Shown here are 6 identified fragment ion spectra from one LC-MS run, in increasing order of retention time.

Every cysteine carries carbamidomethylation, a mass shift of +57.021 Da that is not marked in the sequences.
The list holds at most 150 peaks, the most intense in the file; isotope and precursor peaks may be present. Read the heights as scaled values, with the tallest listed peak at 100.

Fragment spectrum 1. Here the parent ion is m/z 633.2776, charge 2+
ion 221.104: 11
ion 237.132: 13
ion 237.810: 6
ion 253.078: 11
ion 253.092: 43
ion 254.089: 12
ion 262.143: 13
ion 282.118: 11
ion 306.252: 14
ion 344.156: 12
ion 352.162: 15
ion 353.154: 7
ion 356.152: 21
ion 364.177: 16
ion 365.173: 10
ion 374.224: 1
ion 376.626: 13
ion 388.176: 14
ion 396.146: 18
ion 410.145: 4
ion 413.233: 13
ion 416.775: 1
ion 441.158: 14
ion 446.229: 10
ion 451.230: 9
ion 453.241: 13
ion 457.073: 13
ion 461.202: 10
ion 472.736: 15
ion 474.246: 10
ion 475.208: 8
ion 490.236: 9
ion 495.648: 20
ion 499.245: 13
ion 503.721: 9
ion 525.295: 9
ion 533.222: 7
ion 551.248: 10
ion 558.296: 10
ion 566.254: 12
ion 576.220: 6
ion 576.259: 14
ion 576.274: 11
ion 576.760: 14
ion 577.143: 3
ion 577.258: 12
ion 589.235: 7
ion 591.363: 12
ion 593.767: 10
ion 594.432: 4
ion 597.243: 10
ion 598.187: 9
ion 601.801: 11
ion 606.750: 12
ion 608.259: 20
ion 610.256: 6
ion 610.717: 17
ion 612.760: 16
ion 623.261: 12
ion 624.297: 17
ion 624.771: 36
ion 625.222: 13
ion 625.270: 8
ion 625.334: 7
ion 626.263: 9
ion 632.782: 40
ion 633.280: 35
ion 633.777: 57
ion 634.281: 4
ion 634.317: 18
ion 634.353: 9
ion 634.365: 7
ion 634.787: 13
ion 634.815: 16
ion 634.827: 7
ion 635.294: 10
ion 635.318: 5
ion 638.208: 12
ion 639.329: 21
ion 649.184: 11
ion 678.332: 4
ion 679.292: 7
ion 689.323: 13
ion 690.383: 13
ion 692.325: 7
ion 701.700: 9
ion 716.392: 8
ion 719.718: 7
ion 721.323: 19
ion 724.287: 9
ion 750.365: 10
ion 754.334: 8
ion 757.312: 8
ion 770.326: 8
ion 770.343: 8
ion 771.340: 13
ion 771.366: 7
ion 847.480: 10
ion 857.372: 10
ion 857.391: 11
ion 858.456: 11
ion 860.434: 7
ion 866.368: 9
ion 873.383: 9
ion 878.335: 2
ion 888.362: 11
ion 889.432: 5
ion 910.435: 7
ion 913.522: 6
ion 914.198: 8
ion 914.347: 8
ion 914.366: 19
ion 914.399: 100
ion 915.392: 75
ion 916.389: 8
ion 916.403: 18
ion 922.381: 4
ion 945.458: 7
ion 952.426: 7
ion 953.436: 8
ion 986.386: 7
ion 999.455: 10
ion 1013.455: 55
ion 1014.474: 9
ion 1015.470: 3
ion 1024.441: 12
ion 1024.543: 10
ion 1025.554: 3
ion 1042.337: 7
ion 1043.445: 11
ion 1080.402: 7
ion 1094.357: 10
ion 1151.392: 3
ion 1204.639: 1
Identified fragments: 770.34: y6; 857.39: y7 +S; 914.40: y8 +G; 1013.46: y9 +V; 253.09: b2 +DH; 352.16: b3 +V; 475.21: y4-NH3; 857.37: b8-H2O; 986.39: b9-H2O; 624.77: precursor-NH3 2+; 633.28: precursor 2+; 625.27: precursor-NH3 2+ isotope
Matches:
1. DHVGSFMTESR, probability 90%
Mods: none; Calculated mass: 1264.5506 Da; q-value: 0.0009; Measured neutral mass: 1264.541 Da; Stretches of unproven order: D1-H2, F6-R11

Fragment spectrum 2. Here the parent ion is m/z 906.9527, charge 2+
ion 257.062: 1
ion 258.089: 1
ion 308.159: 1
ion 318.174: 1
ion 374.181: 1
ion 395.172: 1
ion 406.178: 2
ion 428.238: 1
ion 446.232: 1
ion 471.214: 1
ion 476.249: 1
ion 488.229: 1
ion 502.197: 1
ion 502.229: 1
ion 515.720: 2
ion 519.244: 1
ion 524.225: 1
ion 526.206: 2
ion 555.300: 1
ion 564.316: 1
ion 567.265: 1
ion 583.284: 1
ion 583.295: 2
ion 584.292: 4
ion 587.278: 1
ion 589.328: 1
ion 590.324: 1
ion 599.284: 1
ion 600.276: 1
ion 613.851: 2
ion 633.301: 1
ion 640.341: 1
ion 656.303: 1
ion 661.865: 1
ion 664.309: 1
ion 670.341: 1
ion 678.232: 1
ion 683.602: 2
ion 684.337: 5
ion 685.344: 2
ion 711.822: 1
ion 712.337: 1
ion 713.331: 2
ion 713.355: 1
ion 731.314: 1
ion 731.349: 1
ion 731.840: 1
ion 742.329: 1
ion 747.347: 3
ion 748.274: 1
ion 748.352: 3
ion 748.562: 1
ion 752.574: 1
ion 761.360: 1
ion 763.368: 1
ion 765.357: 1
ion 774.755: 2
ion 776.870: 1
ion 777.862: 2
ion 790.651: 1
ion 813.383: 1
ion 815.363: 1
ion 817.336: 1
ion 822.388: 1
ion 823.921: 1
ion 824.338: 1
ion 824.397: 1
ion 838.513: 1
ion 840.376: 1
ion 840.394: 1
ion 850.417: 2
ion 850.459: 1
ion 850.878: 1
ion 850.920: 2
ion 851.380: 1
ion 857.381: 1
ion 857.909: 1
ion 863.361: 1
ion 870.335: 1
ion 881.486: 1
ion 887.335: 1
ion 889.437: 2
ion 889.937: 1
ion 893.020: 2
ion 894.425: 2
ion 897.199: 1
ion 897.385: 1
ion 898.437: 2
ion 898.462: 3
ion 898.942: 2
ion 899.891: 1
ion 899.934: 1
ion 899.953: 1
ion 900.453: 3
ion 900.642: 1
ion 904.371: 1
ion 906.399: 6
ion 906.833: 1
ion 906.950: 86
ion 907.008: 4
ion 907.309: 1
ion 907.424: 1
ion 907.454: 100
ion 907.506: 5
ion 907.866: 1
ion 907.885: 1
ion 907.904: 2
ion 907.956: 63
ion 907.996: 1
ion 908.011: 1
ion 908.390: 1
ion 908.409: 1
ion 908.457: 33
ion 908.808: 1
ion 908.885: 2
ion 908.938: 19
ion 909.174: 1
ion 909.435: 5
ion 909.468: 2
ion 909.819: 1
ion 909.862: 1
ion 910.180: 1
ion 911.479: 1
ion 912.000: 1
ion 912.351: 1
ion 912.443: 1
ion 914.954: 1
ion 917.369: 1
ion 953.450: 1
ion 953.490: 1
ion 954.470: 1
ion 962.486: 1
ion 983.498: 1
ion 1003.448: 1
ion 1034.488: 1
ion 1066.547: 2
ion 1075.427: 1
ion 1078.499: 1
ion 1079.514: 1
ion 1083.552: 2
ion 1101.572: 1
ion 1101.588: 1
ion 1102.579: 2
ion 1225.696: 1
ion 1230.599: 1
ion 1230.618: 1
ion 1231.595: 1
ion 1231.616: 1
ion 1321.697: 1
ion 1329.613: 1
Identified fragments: 406.18: y3 +CAR; 633.30: y5 +NL; 747.35: y6 +N; 1101.59: y9 +QLL; 1230.62: y10 +E; 684.34: y11 2+ +H; 776.87: y13 2+ +GQ; 850.42: y14 2+ +F; 318.17: b3 +LFG; 446.23: b4 +Q; 583.30: b5 +H; 712.34: b6 +E; 840.39: b7 +Q; 953.49: b8 +L; 1066.55: b9 +L; 428.24: b4-H2O; 822.39: b7-H2O; 555.30: a5; 898.44: precursor-NH3 2+; 906.95: precursor 2+; 748.35: y6 isotope; 850.92: y14 2+ isotope; 898.94: precursor-NH3 2+ isotope; 1231.62: y10 isotope
Matches:
1. LFGQHEQLLNNLCAR, probability 90%
Mods: only the fixed ones; Calculated mass: 1811.9101 Da; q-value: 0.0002; Measured neutral mass: 1811.891 Da; Stretches of unproven order: N11-L12, C13-R15

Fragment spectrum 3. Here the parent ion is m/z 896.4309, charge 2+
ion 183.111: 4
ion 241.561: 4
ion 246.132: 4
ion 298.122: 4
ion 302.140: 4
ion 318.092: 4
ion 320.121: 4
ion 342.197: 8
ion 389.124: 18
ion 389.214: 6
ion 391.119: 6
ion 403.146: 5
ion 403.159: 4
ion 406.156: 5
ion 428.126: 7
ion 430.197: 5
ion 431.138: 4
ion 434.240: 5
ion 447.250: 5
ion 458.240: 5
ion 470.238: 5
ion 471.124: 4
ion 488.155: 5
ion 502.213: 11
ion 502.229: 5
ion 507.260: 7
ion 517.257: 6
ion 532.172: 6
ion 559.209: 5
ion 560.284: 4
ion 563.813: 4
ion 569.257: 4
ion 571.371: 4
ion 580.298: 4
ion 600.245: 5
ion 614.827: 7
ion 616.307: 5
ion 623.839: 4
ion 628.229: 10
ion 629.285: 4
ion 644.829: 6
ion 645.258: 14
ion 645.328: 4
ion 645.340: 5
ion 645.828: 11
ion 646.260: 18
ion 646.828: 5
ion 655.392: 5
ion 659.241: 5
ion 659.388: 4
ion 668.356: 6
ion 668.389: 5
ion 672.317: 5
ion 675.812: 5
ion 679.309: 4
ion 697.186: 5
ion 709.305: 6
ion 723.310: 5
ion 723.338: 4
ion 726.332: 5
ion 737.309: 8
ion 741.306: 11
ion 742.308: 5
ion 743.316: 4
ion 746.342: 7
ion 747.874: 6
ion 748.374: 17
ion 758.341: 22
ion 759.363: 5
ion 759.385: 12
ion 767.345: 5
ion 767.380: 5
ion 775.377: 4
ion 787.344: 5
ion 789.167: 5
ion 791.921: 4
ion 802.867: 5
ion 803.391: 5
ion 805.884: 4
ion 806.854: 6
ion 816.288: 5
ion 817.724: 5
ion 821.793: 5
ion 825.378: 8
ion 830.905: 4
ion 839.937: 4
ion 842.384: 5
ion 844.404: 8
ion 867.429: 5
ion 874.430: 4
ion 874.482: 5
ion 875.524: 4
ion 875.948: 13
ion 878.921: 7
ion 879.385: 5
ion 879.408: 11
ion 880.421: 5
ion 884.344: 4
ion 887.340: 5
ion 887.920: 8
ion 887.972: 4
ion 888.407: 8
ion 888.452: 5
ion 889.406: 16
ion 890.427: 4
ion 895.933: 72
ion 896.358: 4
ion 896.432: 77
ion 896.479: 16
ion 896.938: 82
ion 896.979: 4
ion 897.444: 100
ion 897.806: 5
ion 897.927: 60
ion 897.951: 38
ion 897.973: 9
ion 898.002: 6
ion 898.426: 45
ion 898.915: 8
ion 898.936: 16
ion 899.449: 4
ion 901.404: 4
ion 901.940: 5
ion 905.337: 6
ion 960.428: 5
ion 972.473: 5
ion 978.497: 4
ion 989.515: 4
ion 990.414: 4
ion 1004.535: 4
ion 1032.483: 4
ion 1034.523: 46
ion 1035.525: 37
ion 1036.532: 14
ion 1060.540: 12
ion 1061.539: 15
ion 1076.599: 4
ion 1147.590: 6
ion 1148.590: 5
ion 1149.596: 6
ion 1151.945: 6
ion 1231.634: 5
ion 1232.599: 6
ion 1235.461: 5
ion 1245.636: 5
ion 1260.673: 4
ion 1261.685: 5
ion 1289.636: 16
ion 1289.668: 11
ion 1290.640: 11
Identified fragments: 560.28: y4; 723.34: y5 +Y; 1034.52: y8 +PLT; 1147.59: y9 +L; 1260.67: y10 +L; 775.38: y12 2+ +CE; 403.15: b3 +NQC; 532.17: b4 +E; 645.26: b5 +L; 758.34: b6 +L; 1232.60: b10; 830.91: y13-NH3 2+; 628.23: b5-NH3; 741.31: b6-NH3; 887.92: precursor-NH3 2+; 896.43: precursor 2+; 742.31: b6-NH3 isotope; 743.32: b6-NH3 2nd isotope; 896.94: precursor 2+ isotope; 897.44: precursor 2+ 2nd isotope; 897.95: precursor 2+ 3rd isotope; 1035.53: y8 isotope; 1036.53: y8 2nd isotope; 1148.59: y9 isotope; 1149.60: y9 2nd isotope; 1261.69: y10 isotope
Matches:
1. NQCELLPLTYHFEK, probability 90%
Mods: only the fixed ones; Calculated mass: 1790.8662 Da; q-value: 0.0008; Measured neutral mass: 1790.847 Da; Stretches of unproven order: N1-Q2, P7-T9, H11-K14

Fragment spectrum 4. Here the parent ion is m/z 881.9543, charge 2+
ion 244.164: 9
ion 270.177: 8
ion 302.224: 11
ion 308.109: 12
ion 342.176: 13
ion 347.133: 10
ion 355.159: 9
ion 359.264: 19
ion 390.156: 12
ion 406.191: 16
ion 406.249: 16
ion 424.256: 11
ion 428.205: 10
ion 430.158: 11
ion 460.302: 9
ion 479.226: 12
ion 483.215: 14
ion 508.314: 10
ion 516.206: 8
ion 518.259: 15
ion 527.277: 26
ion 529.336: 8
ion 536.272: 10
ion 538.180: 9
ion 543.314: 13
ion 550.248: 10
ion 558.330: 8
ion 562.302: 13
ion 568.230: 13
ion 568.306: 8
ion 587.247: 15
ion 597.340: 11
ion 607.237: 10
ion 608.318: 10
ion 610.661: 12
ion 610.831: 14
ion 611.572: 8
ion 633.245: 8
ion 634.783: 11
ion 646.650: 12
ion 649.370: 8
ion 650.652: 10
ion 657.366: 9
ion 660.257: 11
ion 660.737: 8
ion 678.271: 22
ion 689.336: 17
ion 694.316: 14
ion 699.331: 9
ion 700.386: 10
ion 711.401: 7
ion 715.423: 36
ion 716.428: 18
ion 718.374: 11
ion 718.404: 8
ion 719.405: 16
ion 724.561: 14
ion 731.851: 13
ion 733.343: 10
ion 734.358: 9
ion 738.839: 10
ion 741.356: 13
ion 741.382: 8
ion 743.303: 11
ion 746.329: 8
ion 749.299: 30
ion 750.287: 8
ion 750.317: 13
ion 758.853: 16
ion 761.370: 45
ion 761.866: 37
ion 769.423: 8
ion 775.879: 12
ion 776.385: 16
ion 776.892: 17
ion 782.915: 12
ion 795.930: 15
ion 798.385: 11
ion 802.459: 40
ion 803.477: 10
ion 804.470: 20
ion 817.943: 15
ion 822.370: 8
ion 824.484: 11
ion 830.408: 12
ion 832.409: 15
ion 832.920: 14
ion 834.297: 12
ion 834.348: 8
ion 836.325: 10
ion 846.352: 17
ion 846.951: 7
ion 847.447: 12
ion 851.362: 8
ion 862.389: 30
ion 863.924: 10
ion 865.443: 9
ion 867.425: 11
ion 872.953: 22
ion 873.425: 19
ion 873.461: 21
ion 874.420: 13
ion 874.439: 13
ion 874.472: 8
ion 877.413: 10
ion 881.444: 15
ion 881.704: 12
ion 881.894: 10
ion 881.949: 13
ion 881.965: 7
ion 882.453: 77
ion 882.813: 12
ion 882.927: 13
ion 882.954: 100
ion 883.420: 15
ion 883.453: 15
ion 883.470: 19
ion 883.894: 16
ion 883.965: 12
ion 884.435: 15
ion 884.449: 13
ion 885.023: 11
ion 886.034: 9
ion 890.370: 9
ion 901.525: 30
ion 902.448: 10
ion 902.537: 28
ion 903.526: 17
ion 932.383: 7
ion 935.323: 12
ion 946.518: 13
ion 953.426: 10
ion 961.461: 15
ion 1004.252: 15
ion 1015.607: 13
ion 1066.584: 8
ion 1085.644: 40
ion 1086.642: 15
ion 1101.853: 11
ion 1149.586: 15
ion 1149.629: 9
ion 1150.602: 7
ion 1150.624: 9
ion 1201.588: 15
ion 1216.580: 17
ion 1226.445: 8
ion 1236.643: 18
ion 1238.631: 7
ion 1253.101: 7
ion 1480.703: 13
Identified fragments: 244.16: y2 +PK; 529.34: y5 +ATL; 715.42: y7 +SV; 802.46: y8 +S; 901.53: y9 +V; 1085.64: y11 +AL; 678.27: b6; 749.30: b7 +A; 862.39: b8 +L; 961.46: b9 +V; 660.26: b6-H2O; 1216.58: b12-H2O; 872.95: precursor-H2O 2+; 716.43: y7 isotope; 873.46: precursor-H2O 2+ isotope; 1086.64: y11 isotope
Matches:
1. AQAEDYALVSSVATLPK, probability 90%
Mods: none; Calculated mass: 1761.9149 Da; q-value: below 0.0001; Measured neutral mass: 1761.894 Da; Stretches of unproven order: A1-Y6, S11-V12, A13-L15, P16-K17

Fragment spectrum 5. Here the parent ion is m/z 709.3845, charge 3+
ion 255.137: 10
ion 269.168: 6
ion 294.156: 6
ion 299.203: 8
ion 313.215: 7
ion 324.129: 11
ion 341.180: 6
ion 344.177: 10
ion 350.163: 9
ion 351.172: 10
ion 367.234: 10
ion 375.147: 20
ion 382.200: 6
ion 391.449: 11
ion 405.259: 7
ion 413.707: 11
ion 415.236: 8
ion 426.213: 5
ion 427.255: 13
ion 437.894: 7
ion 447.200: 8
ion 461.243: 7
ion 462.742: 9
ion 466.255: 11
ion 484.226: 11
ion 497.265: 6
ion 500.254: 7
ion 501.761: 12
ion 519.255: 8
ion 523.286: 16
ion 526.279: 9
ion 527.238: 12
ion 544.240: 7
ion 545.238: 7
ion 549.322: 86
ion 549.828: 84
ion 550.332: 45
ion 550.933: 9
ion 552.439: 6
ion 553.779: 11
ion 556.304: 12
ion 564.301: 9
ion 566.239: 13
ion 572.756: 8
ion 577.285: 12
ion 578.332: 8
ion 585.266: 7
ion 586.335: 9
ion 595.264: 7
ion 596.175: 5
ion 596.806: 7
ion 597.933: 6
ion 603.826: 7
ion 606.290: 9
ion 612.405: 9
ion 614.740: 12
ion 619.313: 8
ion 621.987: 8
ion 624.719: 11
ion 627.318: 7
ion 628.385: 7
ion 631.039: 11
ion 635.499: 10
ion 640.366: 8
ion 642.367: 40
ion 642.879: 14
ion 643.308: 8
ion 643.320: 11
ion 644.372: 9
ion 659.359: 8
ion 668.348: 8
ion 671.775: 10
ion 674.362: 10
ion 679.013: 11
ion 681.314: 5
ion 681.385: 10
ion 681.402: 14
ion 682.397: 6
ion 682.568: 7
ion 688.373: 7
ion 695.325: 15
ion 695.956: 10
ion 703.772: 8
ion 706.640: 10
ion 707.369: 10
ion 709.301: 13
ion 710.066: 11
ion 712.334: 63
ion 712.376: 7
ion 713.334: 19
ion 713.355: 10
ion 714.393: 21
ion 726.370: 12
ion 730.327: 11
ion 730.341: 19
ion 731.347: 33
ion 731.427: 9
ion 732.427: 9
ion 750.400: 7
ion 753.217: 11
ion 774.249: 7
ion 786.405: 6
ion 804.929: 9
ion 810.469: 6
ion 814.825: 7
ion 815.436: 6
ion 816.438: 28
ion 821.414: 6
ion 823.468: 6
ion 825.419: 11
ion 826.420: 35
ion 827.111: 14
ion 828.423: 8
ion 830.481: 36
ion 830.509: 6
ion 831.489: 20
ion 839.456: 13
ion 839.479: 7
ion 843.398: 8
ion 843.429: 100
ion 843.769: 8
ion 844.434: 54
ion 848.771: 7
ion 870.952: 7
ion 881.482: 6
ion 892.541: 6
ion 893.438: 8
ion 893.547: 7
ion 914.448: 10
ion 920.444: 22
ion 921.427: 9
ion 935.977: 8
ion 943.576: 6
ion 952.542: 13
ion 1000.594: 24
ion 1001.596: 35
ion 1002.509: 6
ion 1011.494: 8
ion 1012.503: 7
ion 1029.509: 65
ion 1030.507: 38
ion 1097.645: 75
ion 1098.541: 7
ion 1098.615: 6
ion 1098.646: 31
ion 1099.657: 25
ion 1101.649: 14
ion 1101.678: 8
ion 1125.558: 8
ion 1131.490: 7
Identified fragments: 731.43: y6; 830.48: y7 +V; 943.58: y8 +I; 1000.59: y9 +G; 1097.65: y10 +P; 549.32: y10 2+; 642.37: y11 2+ +W; 294.16: b3 +HGV; 544.24: b5 +SY; 643.32: b6 +V; 730.34: b7 +S; 843.43: b8 +L; 1029.51: b9 +W; 586.34: y5-NH3; 714.39: y6-NH3; 712.33: b7-H2O; 825.42: b8-H2O; 1011.49: b9-H2O; 815.44: a8; 344.18: TEL internal; 367.23: PGIV internal; 549.83: y10 2+ isotope; 550.33: y10 2+ 2nd isotope; 713.33: b7-H2O isotope; 831.49: y7 isotope; 844.43: b8 isotope; 1012.50: b9-H2O isotope; 1030.51: b9 isotope; 1098.65: y10 isotope; 1099.66: y10 2nd isotope
Matches:
1. HGVSYVSLWPGIVQTELLK, probability 90%
Mods: none; Calculated mass: 2125.1572 Da; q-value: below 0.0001; Measured neutral mass: 2125.132 Da; Stretches of unproven order: H1-V3, S4-Y5, Q14-K19

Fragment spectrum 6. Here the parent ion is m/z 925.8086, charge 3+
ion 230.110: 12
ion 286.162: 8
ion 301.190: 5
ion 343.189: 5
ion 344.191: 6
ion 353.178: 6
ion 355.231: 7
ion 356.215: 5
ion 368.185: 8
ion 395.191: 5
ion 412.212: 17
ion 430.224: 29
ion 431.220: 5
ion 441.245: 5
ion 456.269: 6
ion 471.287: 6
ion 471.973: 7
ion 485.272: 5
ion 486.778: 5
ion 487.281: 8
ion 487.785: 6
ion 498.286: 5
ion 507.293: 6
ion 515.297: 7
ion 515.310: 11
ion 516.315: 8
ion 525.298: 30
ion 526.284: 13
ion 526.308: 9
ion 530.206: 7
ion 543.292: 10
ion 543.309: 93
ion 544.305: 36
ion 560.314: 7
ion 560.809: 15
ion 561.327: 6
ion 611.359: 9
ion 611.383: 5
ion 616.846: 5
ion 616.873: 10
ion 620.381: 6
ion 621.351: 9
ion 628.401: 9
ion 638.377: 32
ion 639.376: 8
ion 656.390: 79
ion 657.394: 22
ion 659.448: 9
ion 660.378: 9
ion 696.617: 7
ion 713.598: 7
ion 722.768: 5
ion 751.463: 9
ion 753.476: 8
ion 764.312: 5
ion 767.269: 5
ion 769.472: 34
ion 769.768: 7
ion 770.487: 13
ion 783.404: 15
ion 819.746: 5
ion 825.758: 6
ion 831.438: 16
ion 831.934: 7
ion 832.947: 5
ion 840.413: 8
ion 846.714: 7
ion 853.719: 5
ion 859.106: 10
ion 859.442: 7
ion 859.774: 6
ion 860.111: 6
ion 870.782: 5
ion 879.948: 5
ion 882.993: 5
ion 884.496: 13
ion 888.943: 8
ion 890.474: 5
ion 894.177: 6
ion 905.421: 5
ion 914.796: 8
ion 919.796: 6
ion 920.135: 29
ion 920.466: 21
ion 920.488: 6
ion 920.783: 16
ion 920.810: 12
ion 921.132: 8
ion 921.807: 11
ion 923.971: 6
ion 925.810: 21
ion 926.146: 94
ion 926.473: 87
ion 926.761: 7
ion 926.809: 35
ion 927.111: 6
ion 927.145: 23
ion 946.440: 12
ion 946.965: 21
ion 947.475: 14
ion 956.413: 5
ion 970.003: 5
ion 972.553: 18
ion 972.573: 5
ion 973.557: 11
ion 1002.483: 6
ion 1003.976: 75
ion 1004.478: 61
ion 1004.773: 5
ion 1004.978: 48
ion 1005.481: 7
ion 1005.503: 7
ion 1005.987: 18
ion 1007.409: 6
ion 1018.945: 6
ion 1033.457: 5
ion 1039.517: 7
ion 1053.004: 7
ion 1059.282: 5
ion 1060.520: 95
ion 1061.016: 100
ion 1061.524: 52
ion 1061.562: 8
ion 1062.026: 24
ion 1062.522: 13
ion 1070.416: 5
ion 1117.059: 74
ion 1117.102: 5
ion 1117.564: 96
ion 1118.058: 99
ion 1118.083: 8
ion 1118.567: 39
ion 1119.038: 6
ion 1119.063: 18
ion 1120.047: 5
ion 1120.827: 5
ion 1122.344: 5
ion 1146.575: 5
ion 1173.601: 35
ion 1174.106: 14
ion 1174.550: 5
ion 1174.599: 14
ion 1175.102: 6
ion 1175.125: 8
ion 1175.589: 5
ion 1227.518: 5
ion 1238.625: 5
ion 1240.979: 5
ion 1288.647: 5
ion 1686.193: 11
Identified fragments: 660.38: y5; 972.55: y8 +PSK; 486.78: y8 2+; 560.31: y9 2+ +F; 831.44: y14 2+; 888.94: y15 2+ +D; 1003.98: y17 2+ +DD; 1060.52: y18 2+ +L; 1117.06: y19 2+ +L; 1173.60: y20 2+ +L; 859.11: y22 3+ +TQ; 430.22: b4; 543.31: b5 +L; 656.39: b6 +L; 769.47: b7 +L; 884.50: b8 +D; 879.95: y15-H2O 2+; 412.21: b4-H2O; 525.30: b5-H2O; 526.28: b5-NH3; 638.38: b6-H2O; 751.46: b7-H2O; 515.31: a5; 628.40: a6; 919.80: precursor-H2O 3+; 920.14: precursor-NH3 3+; 925.81: precursor 3+; 230.11: TQ internal; 355.23: QLL internal; 639.38: b6-H2O isotope; 657.39: b6 isotope; 831.93: y14 2+ isotope; 859.44: y22 3+ isotope; 859.77: y22 3+ 2nd isotope; 860.11: y22 3+ 3rd isotope; 920.47: precursor-NH3 3+ isotope; 973.56: y8 isotope; 1004.48: y17 2+ isotope; 1004.98: y17 2+ 2nd isotope; 1005.48: y17 2+ 3rd isotope; 1061.02: y18 2+ isotope; 1061.52: y18 2+ 2nd isotope; 1062.03: y18 2+ 3rd isotope; 1117.56: y19 2+ isotope; 1118.06: y19 2+ 2nd isotope; 1118.57: y19 2+ 3rd isotope; 1174.11: y20 2+ isotope; 1174.60: y20 2+ 2nd isotope; 1175.10: y20 2+ 3rd isotope
Matches:
1. SLTQLLLDDDCPTAIFPSKPFLQR, probability 90%
Mods: only the fixed ones; Calculated mass: 2774.4313 Da; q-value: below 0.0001; Measured neutral mass: 2774.404 Da; Stretches of unproven order: S1-L2, T3-Q4, C11-I15, P17-K19, P20-R24

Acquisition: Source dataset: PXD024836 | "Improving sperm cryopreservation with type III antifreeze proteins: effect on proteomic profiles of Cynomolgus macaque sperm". Conditions of this sample: organism: Macaca fascicularis; material: sperm. The protein sample was treated with trypsin for digestion. The experiment used timsTOF Pro as its mass spectrometer.